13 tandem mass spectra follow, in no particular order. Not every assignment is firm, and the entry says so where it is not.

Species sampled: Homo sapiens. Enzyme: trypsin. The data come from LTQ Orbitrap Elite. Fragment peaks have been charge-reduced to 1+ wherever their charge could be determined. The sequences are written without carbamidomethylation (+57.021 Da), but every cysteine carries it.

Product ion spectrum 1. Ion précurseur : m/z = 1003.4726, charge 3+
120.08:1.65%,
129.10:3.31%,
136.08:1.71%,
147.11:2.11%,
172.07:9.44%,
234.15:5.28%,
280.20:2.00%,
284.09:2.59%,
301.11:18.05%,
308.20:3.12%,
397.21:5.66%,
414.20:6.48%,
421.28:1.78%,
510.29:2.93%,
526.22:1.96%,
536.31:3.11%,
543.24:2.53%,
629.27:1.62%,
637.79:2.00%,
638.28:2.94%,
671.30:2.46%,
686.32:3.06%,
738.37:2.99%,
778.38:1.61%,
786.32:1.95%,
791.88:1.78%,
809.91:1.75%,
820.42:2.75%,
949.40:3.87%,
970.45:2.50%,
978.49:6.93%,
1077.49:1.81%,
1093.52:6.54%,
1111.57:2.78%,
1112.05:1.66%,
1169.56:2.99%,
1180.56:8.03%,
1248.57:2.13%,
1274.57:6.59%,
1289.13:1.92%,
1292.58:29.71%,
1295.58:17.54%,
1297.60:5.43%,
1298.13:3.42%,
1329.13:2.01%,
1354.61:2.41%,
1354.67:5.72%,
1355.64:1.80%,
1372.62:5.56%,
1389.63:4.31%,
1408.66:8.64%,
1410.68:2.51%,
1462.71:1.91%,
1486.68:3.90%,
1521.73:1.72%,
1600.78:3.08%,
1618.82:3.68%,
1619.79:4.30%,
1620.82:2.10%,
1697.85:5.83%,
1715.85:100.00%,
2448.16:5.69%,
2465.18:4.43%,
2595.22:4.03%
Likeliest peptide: NGELEQDYKNTPPILDSDGTYFLYSK with an M+1 precursor (confidence 85%)
Monoisotopic mass: 3006.4135 Da | Explained intensity: 87% | Precursor neutral mass: 3007.396 Da (M+1 peak)
Peak labels: 1715.85: y15 | 1292.58: b11 | 301.11: b3 | 1295.58: y11 | 172.07: b2 | 1408.66: y12 | 1180.56: y10 | 978.49: y8 | 1274.57: b11-H2O | 1093.52: y9 | 414.20: b4 | 1697.85: y15-H2O | 2448.16: y21-NH3 | 397.21: y3 | 1372.62: b12-NH3 | 1297.60: y22++ | 234.15: y2 | 2465.18: y21 | 1389.63: b12 | 1486.68: b13 | 949.40: b8 | 1618.82: y14 | 129.10: y1-H2O | 308.20: internal-PPI | 536.31: internal-PPILD | 1600.78: y14-H2O | 686.32: b12-H2O++ | 638.28: b11-NH3++ | 510.29: y4 | 1111.57: y19++ | 820.42: y6 | 284.09: b3-NH3 | 543.24: b5 | 671.30: b6 | 147.11: y1 | 637.79: b11-H2O++ | 526.22: b5-NH3 | 786.32: b7 | 1077.49: b9 | 421.28: internal-PPIL | 791.88: b14-NH3++ | 809.91: y14++ | 1521.73: y13 | 136.08: imm. Y | 120.08: imm. F

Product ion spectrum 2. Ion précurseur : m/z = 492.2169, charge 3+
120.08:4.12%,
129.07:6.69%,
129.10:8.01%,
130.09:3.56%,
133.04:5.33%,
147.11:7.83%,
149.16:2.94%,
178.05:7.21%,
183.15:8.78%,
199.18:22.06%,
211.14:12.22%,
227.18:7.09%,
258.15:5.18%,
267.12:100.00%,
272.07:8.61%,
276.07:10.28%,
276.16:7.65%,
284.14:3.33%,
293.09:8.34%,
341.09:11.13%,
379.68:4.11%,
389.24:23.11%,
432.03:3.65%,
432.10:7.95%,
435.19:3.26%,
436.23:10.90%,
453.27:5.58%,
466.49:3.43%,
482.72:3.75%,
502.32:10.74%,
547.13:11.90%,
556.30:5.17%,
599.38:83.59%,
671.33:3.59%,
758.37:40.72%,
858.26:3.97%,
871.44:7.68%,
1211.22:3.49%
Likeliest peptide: QQMGSYSNNSTEK with an M+1 precursor (confidence 30%)
Precursor neutral mass: 1473.629 Da (M+1 peak)
Peak labels: 129.10: y1-H2O | 147.11: y1 | 276.16: y2 | 258.15: y2-H2O | 130.09: y1-NH3

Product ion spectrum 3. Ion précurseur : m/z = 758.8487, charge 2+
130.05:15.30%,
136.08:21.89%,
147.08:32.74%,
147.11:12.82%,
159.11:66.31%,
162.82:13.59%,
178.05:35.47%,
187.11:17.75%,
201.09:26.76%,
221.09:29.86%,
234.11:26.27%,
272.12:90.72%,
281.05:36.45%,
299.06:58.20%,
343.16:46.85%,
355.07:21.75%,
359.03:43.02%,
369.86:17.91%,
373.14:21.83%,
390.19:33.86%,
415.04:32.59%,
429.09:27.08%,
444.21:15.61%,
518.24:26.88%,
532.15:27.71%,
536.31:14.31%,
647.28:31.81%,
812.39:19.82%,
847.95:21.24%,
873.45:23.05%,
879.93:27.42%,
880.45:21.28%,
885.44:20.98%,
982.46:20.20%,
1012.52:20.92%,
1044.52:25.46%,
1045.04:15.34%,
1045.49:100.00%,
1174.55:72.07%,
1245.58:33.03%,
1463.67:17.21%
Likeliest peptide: GDVAEGDLIEHFSQ (confidence 99%)
Monoisotopic mass: 1515.6842 Da | Explained intensity: 41% | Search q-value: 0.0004 | From protein: Heterogeneous nuclear ribonucleoprotein A0 (HNRNPA0, Q13151) | Organism: Homo sapiens | Precursor neutral mass: 1515.683 Da | Cleavage: one end was not made by the enzyme
Peak labels: 1045.49: y9 | 272.12: b3 | 1174.55: y10 | 343.16: b4 | 1245.58: y11 | 147.08: y1 | 647.28: y5 | 518.24: y4 | 234.11: y2 | 873.45: y7 | 373.14: internal-AEGD | 130.05: y1-NH3

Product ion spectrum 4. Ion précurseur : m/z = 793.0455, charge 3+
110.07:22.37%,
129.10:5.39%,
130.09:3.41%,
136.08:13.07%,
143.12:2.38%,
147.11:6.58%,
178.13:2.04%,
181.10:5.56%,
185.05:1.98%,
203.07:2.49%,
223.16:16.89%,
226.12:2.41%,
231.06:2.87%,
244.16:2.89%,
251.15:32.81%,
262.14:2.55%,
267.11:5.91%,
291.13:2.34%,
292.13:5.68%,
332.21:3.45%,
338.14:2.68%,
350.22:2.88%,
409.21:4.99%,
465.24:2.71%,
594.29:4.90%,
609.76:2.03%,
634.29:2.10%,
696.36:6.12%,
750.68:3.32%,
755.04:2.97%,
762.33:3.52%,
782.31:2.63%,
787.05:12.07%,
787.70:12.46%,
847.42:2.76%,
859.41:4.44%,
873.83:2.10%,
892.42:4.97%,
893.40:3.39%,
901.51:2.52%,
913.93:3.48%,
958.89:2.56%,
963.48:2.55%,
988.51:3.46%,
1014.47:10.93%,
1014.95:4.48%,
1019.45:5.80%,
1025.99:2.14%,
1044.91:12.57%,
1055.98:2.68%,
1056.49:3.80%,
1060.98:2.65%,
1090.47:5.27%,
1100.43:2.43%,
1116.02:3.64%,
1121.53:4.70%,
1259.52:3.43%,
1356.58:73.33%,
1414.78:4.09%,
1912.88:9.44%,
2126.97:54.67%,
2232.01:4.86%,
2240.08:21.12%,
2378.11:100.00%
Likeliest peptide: HLVDEPQNLIKQNCDQFEK + a sodium ion in place of a proton (+21.982 Da) (site open) (confidence 40%)
Precursor neutral mass: 2376.115 Da
Peak labels: 2126.97: y17 | 251.15: b2 | 110.07: imm. H | 2240.08: y18 | 223.16: a2 | 787.05: prec-H2O+++ | 1014.47: y16++ | 1912.88: y15 | 147.11: y1 | 129.10: y1-H2O | 892.42: y14++ | 594.29: b5 | 1116.02: b18++ | 913.93: b15++ | 332.21: b3-H2O | 130.09: y1-NH3 | 350.22: b3 | 465.24: b4 | 609.76: y9++

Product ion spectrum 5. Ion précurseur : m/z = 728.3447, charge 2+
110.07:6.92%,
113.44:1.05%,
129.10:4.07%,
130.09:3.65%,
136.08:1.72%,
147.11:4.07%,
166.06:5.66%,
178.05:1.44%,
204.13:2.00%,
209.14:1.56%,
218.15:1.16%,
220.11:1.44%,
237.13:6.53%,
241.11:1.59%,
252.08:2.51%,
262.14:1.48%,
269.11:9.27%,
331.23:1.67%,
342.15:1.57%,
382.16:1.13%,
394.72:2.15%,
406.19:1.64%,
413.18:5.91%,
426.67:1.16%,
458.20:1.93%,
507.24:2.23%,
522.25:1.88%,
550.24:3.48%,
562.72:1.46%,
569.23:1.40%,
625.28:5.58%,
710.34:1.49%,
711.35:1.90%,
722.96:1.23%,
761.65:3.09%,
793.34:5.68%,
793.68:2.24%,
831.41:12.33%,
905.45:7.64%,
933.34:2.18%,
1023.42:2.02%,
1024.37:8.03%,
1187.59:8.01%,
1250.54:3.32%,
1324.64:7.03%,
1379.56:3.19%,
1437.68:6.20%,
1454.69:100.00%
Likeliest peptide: MHN(+0.98)QIPQVTSDGK (confidence 75%) / MHNQ(+0.98)IPQVTSDGK (confidence 15%)
Too few site-determining ions to place the modification firmly.
From protein: ATP-dependent RNA helicase DDX1 (DDX1, Q92499) | Organism: Homo sapiens | Precursor neutral mass: 1454.675 Da
Peak labels (first sequence): 831.41: y8 | 269.11: b2 | 1187.59: y11 | 1324.64: y12 | 110.07: imm. H | 625.28: b5 | 129.10: y1-H2O | 147.11: y1 | 130.09: y1-NH3 | 507.24: y5 | 204.13: y2 | 406.19: y4 | 241.11: a2

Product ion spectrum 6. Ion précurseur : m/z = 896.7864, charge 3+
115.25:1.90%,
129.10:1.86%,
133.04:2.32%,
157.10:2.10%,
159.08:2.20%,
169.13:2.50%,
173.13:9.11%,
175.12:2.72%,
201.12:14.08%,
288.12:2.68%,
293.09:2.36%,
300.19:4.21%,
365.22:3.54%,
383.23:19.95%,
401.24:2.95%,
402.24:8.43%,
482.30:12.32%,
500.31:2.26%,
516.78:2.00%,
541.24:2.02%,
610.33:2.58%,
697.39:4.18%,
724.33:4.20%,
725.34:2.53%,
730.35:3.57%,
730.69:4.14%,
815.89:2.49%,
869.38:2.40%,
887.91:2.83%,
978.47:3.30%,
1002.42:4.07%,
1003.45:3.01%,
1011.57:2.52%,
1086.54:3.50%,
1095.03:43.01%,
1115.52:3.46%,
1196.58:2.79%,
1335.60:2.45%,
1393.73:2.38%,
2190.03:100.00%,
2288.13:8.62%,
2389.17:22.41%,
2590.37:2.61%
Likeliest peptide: SLTVVFENNWQPERQVPFNEVR (confidence 50%) / SLVTVFENNWQPERQVPFNEVR (confidence 10%)
The peaks leave doubt about the order of one residue pair.
Precursor neutral mass: 2687.337 Da
Peak labels (first sequence): 1095.03: y17++ | 383.23: b4-H2O | 201.12: b2 | 482.30: b5-H2O | 173.13: a2 | 2288.13: y18 | 300.19: internal-TVV | 401.24: b4 | 175.12: y1 | 610.33: internal-PERQV | 500.31: b5 | 541.24: internal-WQPE

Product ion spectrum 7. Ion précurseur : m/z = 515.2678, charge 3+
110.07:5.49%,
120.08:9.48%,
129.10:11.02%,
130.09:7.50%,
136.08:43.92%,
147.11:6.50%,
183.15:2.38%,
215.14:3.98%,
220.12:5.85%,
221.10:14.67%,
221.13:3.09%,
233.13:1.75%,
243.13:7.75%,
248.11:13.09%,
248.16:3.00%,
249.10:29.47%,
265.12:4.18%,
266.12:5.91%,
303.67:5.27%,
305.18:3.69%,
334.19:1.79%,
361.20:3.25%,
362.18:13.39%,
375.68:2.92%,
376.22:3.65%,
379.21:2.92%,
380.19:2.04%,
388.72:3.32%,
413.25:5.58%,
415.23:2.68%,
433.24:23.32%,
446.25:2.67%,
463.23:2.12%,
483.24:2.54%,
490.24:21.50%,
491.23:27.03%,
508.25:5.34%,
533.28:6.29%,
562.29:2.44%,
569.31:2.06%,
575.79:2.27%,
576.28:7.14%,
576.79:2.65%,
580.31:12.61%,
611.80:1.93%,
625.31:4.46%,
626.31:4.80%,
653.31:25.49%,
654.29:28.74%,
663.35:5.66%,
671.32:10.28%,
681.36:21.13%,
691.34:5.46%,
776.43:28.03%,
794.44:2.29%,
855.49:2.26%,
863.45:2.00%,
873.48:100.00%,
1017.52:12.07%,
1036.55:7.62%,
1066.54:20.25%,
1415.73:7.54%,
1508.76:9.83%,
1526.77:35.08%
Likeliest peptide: GYLFLLSPYQM(+15.99)VP (confidence 30%)
Precursor neutral mass: 1542.782 Da
Peak labels: 873.48: b8-H2O | 136.08: imm. Y | 776.43: b7-H2O | 653.31: y5 | 490.24: y4 | 362.18: y3 | 120.08: imm. F | 1036.55: b9-H2O | 215.14: y2 | 794.44: b7 | 463.23: b4-H2O

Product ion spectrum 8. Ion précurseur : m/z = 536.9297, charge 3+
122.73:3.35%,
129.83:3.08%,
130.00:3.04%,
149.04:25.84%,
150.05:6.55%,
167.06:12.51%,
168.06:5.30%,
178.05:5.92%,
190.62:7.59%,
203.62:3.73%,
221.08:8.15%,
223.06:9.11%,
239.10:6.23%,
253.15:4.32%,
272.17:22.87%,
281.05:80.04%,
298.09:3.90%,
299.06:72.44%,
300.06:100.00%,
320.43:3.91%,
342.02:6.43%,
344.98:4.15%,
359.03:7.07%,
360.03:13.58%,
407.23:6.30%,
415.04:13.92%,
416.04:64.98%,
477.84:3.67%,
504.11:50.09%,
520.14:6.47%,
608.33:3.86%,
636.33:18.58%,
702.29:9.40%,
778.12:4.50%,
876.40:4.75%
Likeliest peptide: GRPPPMPPMNFDPR (confidence 65%)
Precursor neutral mass: 1607.767 Da
Peak labels: 272.17: y2 | 636.33: b6 | 876.40: y7 | 253.15: b5++ | 608.33: a6

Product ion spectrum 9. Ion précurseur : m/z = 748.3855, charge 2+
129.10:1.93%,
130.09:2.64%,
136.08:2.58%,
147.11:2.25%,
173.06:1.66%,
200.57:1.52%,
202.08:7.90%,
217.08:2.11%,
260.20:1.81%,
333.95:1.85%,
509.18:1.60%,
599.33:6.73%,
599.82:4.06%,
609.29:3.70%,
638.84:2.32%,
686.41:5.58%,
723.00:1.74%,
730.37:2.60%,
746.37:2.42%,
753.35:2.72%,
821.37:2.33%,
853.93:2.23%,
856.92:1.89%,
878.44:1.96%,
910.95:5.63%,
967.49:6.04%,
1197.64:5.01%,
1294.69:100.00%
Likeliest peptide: SNPPAEVDPDTILK (confidence 90%)
Monoisotopic mass: 1494.7566 Da | Explained intensity: 77% | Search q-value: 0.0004 | From protein: Polymerase delta-interacting protein 3 (POLDIP3, Q9BY77) | Organism: Homo sapiens | Precursor neutral mass: 1494.756 Da | Cleavage: one end was not made by the enzyme
Peak labels: 1294.69: y12 | 202.08: b2 | 599.33: y11++ | 686.41: y6 | 1197.64: y11 | 609.29: internal-PPAEVD | 130.09: y1-NH3 | 638.84: y12-H2O++ | 147.11: y1 | 217.08: internal-DT | 129.10: y1-H2O | 260.20: y2

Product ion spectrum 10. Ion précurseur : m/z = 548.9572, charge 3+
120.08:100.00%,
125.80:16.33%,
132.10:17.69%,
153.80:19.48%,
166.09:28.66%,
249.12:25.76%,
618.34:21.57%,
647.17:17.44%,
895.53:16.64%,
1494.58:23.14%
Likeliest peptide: FESILPRPHASIMF (confidence 60%)
Precursor neutral mass: 1643.850 Da
Peak labels: 120.08: imm. F | 166.09: y1 | 249.12: a2 | 618.34: b11++

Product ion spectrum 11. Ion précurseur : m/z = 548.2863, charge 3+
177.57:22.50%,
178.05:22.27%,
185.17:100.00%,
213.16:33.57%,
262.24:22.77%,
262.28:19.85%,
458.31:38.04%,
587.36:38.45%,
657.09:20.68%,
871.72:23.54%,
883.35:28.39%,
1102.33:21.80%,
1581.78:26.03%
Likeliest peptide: VITHDEDFVELLGR (confidence 60%)
Precursor neutral mass: 1641.837 Da
Peak labels: 185.17: a2 | 587.36: y5 | 458.31: y4 | 213.16: b2

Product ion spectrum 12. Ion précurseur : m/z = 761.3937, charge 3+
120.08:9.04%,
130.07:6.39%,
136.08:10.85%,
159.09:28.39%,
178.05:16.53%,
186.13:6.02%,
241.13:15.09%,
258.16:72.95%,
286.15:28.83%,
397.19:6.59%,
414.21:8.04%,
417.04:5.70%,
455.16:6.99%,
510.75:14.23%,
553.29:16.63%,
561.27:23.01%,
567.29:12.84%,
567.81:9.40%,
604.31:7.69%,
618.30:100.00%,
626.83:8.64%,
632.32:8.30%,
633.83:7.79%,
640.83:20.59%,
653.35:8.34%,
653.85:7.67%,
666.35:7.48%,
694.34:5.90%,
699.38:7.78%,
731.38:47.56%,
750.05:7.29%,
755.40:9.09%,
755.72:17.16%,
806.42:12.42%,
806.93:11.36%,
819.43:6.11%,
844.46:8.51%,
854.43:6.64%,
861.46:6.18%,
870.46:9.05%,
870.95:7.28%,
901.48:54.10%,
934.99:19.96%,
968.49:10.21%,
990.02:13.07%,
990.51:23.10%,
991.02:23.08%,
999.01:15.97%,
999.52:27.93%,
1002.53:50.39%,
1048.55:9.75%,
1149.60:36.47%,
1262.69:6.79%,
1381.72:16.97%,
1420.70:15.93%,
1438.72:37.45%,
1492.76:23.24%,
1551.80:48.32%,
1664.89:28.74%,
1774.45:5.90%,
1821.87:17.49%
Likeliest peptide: WVQEKPDHLFTGLIGGTNNR (confidence 99%)
Monoisotopic mass: 2281.1604 Da | Explained intensity: 75% | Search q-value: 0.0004 | Precursor neutral mass: 2281.159 Da | Cleavage: one end was not made by the enzyme
Peak labels: 618.30: y6 | 258.16: a2 | 901.48: y9 | 1002.53: y10 | 1551.80: b13 | 731.38: y7 | 1438.72: b12 | 1149.60: y11 | 286.15: b2 | 1664.89: b14 | 159.09: imm. W | 999.52: y18++ iso1 | 990.51: y18-NH3++ | 561.27: y5 | 640.83: b10++ | 934.99: y17++ | 755.72: prec-NH3+++ | 999.01: y18++ | 1420.70: b12-H2O | 510.75: b8++ | 990.02: y18-H2O++ | 567.29: b9++ | 806.42: y15++ | 1048.55: y19++ | 755.40: prec-H2O+++ | 870.46: y16++ | 120.08: imm. F | 844.46: y8 | 632.32: b10-NH3++ | 414.21: b3 | 666.35: y18+++ | 1262.69: y12 | 397.19: b3-NH3 | 861.46: b15++

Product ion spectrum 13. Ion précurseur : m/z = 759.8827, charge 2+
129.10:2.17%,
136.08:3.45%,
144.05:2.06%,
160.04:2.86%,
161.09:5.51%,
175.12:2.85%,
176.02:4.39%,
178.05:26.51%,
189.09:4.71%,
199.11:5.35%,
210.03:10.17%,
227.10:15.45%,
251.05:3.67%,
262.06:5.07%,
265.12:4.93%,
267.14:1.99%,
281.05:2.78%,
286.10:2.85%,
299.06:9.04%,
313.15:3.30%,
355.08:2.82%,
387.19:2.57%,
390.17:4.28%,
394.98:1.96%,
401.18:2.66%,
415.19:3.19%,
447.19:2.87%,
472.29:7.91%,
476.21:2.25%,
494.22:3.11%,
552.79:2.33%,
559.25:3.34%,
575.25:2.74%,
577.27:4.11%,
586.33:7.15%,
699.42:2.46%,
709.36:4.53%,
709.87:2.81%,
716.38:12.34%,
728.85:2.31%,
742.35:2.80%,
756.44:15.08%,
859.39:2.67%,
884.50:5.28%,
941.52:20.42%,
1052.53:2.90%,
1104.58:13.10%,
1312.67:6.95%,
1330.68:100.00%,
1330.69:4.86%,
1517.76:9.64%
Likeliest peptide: TSPEYGQGINPISR (confidence 99%)
Monoisotopic mass: 1517.7474 Da | Explained intensity: 63% | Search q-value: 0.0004 | From protein: Double-stranded RNA-binding protein Staufen homolog 1 (STAU1, O95793) | Organism: Homo sapiens | Precursor neutral mass: 1517.751 Da | Cleavage: one end was not made by the enzyme
Peak labels: 1330.68: y12 | 941.52: y9 | 227.10: internal-PE | 756.44: y7 | 1104.58: y10 | 472.29: y4 | 586.33: y5 | 1312.67: y12-H2O | 161.09: a2 | 199.11: internal-PE-CO | 884.50: y8 | 189.09: b2 | 709.36: y13++ | 390.17: internal-PEY | 136.08: imm. Y | 415.19: b4 | 447.19: internal-PEYG | 175.12: y1 | 575.25: internal-PEYGQ | 387.19: a4 | 699.42: y6 | 552.79: y10++